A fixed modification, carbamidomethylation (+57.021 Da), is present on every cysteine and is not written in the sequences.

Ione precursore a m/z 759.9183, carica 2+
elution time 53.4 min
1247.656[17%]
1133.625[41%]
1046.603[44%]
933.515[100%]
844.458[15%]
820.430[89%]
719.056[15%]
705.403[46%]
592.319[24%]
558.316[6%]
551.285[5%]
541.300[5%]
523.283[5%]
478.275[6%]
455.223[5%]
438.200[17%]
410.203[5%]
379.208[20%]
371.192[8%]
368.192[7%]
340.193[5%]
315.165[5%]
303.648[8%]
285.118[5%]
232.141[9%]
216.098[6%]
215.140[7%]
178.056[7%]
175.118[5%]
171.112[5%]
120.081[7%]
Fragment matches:
immonium F: 120.081
b2: 171.112
y1: 175.118
int TN: 216.098
y2: 232.141
int NSL: 315.165
b4-H2O: 368.192
y3: 379.208
b5-H2O: 455.223
y4: 478.275
y10-H2O 2+: 558.316
y5: 592.319
y6: 705.403
y7: 820.430
y8: 933.515
y9: 1046.603
y10: 1133.625
ID: LGTNSLLDINVFGR
Confidence: very high, 99%
PTMs: none
Calculated monoisotopic mass: 1517.8202 Da
Precursor error: +1.2 ppm
Explained intensity: 78%
Backbone bonds with an ion: 11 of 13
Taxon: Amycolatopsis mediterranei
Stretches of unproven order: L1-G2, T3-N4

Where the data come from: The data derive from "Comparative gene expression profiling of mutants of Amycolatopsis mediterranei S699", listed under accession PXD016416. The sample was sourced from Amycolatopsis mediterranei S699. Sample conditions: material: cells. Protease for the digest: trypsin. Spectra from Q Exactive.